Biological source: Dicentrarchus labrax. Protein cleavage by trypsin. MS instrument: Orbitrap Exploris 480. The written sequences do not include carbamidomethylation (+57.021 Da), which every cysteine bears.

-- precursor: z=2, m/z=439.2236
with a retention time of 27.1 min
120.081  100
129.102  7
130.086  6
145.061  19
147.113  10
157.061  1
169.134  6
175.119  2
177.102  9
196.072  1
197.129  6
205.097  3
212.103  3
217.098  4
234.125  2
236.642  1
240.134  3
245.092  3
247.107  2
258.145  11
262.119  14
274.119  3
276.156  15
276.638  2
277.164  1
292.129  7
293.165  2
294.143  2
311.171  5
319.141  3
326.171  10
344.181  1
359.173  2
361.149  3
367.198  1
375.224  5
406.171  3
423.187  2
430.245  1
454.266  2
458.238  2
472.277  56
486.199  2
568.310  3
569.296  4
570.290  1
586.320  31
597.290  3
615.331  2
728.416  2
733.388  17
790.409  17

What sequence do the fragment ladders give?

The uncharged mass of the precursor at m/z 439.2236 (2+) is 876.433 Da.

The y series goes from the C-terminus, and its starting value is water plus a proton (19.018):
y1 147.113: +128.095 = K
y2 276.156: +129.043 = E
y3 375.224: +99.068 = V
y4 472.277: +97.053 = P
y5 586.320: +114.043 = N
y6 733.388: +147.068 = F
y7 790.409: +57.021 = G
The last y ion falls 87.03 short of MH+, which corresponds to S

b series, N-terminal end first, starting from the mass of a proton (1.007):
b2 145.061: +144.054 = a gap (could be G + S, in either order)
b3 292.129: +147.068 = F
b4 406.171: +114.042 = N

Result: SGFNPVEK, 876.434 Da (calculated).

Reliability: 0.99
Ions assigned: immonium F at 120.081; y1-18 at 129.102; y1-17 at 130.086; b2 at 145.061; y1 at 147.113; int(PV-28) at 169.134; int(GF-28) at 177.102; int(PV) at 197.129; int(GF) at 205.097; int(NP) at 212.103; int(FN-28) at 234.125; y4(2+) at 236.642; y2-18 at 258.145; int(FN) at 262.119; b3-18 at 274.119; y2 at 276.156; b3 at 292.129; int(NPV) at 311.171; int(GFN) at 319.141; int(PVE) at 326.171; int(FNP) at 359.173; y6(2+) at 367.198; y3 at 375.224; b4 at 406.171; y4-18 at 454.266; int(FNPV) at 458.238; y4 at 472.277; b5-17 at 486.199; y5-18 at 568.310; y5-17 at 569.296; y5 at 586.320; y6 at 733.388; y7 at 790.409